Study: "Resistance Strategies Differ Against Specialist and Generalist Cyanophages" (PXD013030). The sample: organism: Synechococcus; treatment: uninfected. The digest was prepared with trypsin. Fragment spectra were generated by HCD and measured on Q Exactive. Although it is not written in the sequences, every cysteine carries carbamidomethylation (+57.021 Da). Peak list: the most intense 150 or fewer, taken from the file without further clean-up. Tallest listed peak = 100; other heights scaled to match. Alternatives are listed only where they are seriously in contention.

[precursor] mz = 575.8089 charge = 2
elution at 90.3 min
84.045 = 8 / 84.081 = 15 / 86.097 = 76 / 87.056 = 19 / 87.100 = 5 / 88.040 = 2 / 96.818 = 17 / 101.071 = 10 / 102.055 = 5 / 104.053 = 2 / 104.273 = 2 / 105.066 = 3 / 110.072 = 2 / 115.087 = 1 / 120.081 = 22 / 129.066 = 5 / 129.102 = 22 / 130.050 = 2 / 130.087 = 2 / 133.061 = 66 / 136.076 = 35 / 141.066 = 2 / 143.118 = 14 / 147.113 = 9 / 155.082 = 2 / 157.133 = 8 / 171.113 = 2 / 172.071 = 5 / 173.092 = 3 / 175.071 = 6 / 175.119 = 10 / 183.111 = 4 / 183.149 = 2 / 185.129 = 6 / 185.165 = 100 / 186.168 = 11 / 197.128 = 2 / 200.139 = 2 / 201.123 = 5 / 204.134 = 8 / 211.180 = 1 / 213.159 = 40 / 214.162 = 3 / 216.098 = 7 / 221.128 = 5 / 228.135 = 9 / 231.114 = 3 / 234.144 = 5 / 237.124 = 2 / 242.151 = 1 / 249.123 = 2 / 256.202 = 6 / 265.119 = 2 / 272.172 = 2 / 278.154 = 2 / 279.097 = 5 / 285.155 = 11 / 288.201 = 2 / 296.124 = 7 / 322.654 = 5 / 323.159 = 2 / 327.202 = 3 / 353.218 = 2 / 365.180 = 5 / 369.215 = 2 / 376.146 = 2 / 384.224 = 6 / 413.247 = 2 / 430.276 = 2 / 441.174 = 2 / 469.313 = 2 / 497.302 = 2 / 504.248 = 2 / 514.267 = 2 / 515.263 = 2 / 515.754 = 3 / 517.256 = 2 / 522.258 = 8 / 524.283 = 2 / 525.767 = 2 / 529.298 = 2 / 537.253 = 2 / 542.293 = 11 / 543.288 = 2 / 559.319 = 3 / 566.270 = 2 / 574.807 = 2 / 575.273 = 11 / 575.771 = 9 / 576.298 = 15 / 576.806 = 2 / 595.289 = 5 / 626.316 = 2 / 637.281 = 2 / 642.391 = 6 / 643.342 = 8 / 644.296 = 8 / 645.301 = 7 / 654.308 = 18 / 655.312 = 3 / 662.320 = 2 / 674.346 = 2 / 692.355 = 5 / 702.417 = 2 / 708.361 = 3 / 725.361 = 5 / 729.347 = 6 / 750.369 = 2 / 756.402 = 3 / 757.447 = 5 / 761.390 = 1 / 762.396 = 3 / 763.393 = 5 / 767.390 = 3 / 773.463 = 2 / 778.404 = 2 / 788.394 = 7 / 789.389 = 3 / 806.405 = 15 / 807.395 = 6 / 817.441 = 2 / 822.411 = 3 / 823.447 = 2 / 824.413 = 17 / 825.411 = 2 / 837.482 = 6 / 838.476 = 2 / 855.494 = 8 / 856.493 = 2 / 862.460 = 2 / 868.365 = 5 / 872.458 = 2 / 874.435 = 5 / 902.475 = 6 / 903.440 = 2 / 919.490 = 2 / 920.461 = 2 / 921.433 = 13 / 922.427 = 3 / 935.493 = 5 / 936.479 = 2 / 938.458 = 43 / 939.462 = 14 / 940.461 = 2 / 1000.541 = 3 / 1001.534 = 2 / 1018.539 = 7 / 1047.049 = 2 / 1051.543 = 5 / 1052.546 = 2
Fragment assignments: {"133.061": "y1+", "296.124": "y2+", "654.308": "y5+", "767.390": "y6+", "824.413": "y7+", "938.458": "y8+", "1051.543": "y9+", "213.159": "b2+", "327.202": "b3+", "384.224": "b4+", "855.494": "b8+", "279.097": "y2-NH3+", "637.281": "y5-NH3+", "750.369": "y6-NH3+", "806.405": "y7-H2O+", "807.395": "y7-NH3+", "921.433": "y8-NH3+", "369.215": "b7-NH3++", "837.482": "b8-H2O+", "1000.541": "b9-H2O+", "185.165": "a2+", "143.118": "internal GL-CO", "171.113": "internal GL", "172.071": "internal NG", "200.139": "internal LN-CO", "228.135": "internal LN", "237.124": "internal TY-CO", "265.119": "internal TY", "285.155": "internal LNG", "413.247": "internal NGLK", "522.258": "internal KETY", "84.045": "Imm-E-H2O", "84.081": "Imm-K-NH3", "86.097": "Imm-L/I", "87.056": "Imm-N", "102.055": "Imm-E", "136.076": "Imm-Y", "87.100": "Imm-L/I iso1", "186.168": "a2+ iso1", "214.162": "b2+ iso1", "655.312": "y5+ iso1", "825.411": "y7+ iso1", "856.493": "b8+ iso1", "939.462": "y8+ iso1", "940.461": "y8+ iso2", "1052.546": "y9+ iso1"}
Rank 1: VLNGLKETYN - confident
Modifications: none | Calculated monoisotopic mass: 1149.6030 Da | Precursor error: +0.2 ppm | Share of listed intensity explained: 59% | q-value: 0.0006 | Neutral mass: 1149.603 Da